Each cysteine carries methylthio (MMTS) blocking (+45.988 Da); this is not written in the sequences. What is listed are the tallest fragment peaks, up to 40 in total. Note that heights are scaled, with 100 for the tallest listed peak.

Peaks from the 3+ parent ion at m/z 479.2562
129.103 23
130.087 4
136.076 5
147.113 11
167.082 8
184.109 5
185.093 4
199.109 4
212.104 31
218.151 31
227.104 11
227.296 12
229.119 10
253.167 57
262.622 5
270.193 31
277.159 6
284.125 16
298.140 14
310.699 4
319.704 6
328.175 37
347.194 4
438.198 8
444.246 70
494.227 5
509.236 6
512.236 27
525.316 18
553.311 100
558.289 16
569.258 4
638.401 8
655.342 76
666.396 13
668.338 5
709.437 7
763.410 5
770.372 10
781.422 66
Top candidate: LRPGEIDPNPEAK [99%]
Molecular formula: C62H102N18O21
Intensity explained: 92%
Cleavages seen: 9 of 12
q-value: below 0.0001
Observed mass: 1434.747 Da
Order not shown by the fragments: L1-R2, P3-E5
Fragment ions:
mz,ion
147.113,y1
218.151,y2
347.194,y3
444.246,y4
558.289,y5
655.342,y6
328.175,y6^2
770.372,y7
270.193,b2
553.311,b5
277.159,b5^2
666.396,b6
781.422,b7
129.103,y1-H2O
130.087,y1-NH3
253.167,b2-NH3
763.410,b7-H2O
525.316,a5
638.401,a6
184.109,int(PN-CO)
199.109,int(PE-CO)
212.104,int(PN)
227.104,int(PE)
229.119,int(ID)
284.125,int(PGE)
298.140,int(PEA)
438.198,int(PNPE)
509.236,int(PNPEA)
512.236,int(PGEID)

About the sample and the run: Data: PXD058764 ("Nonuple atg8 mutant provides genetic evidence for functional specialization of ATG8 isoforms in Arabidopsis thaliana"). The sample comes from Arabidopsis thaliana. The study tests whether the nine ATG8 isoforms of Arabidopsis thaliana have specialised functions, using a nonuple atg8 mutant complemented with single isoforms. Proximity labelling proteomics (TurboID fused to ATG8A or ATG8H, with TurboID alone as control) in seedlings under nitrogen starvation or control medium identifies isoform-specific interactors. Sample conditions: strain: Col-0; material: seedlings, 7-day-old; extract: streptavidin pull-down of biotinylated proteins, on-bead trypsin digest. Peptides were produced with trypsin as the protease. The mass spectrometer used was Orbitrap Exploris 480, with HCD as the fragmentation method.